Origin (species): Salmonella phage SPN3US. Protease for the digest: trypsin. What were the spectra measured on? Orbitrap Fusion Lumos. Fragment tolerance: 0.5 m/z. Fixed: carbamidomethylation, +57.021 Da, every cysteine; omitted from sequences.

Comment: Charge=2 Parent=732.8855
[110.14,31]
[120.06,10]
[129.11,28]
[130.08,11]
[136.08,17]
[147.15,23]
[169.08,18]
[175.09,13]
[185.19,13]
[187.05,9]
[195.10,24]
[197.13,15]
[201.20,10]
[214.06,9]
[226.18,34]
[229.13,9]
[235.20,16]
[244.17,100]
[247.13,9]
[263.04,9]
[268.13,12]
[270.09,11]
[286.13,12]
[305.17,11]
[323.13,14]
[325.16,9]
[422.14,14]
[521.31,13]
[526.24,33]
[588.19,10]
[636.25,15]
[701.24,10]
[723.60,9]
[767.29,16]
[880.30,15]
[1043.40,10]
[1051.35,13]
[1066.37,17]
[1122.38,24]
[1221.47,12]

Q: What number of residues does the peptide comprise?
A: It has 14 residues.

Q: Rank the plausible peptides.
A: {"HGQVVDMLNGAVPK": "99%"}

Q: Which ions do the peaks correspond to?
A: y1 at 147.15, y2 at 244.17, y10 at 1043.40, b2 at 195.10, b3 at 323.13, b4 at 422.14, b5 at 521.31, b6 at 636.25, b7 at 767.29, b8 at 880.30, b10 at 1051.35, b10^2+ at 526.24, b11 at 1122.38, b12 at 1221.47, y1-H2O at 129.11, y2-H2O at 226.18, y3-H2O at 325.16, b3-H2O at 305.17

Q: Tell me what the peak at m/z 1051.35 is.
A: m/z 1051.35, ion b10, the first 10 residues (HGQVVDMLNG), charge 1+.